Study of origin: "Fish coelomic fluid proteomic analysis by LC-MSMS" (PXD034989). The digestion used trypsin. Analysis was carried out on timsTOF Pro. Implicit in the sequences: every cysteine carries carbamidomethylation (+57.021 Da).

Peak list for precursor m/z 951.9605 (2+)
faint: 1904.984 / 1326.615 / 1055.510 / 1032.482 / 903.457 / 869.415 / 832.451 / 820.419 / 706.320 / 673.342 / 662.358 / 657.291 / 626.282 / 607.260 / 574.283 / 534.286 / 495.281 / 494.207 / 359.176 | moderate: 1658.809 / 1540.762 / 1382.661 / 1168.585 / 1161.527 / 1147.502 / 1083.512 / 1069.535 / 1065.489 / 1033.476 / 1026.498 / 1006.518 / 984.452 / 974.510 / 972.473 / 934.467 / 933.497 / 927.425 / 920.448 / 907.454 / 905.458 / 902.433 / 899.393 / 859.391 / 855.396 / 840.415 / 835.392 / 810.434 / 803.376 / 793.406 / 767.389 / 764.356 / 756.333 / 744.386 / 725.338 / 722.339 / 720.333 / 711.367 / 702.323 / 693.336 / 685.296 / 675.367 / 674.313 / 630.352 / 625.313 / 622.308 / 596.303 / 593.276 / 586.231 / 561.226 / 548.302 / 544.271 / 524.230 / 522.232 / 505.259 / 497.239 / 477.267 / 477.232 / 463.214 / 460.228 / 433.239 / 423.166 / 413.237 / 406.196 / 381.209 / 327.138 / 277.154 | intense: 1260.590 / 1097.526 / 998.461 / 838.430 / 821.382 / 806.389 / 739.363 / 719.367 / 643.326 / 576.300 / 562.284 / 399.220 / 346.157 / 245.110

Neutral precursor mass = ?
Computed: 1901.906 Da. Method: (m/z − 1.00728) × 2.

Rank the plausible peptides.
YLEVAYVCVYPSITPE
Posterior probability: 99%
Alternatives: none close

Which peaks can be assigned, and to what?
245.110	y2
277.154	b2
346.157	y3
359.176	int(VCV)
399.220	int(PSIT)
406.196	b3
413.237	int(LEVA)
423.166	int(YVC)
433.239	int(VAYV)
463.214	int(EVAY)
477.267	a4
494.207	int(AYVC)
505.259	b4
522.232	int(YVCV)
548.302	a5
576.300	b5
625.313	y6-H2O
643.326	y6
711.367	a6
739.363	b6
806.389	y7
810.434	a7
820.419	b7-H2O
838.430	b7
905.458	y8
998.461	b8
1065.489	y9
1069.535	a9
1097.526	b9
1260.590	b10
1658.809	b14